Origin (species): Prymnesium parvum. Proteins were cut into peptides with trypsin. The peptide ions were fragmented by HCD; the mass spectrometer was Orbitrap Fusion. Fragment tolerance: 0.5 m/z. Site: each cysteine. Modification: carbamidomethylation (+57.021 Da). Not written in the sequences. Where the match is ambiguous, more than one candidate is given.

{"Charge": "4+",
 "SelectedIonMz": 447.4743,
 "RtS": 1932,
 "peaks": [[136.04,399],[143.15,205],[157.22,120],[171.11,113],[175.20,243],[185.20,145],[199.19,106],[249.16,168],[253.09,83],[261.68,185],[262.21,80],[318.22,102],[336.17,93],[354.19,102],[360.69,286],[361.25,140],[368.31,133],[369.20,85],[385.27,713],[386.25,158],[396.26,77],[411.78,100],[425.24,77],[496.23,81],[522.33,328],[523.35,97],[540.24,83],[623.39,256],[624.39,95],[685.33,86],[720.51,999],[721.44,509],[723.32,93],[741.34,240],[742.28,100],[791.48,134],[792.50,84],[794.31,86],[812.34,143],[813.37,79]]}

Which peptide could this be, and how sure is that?
AATDHADSNLAPTHPIR (0.99)

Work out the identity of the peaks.
720.51,y6
385.27,y3
721.44,y6 M+1
522.33,y4
623.39,y5
175.20,y1
741.34,b15-18^2+ or a8
143.15,b2
261.68,y4^2+
386.25,y3 M+1
791.48,y7
523.35,y4 M+1
624.39,y5 M+1
792.50,y7 M+1
496.23,b5
396.26,y7^2+

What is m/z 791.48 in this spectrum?
The peak at m/z 791.48 belongs to y7, i.e. the last 7 residues (APTHPIR), charge 1+.

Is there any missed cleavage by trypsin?
Zero.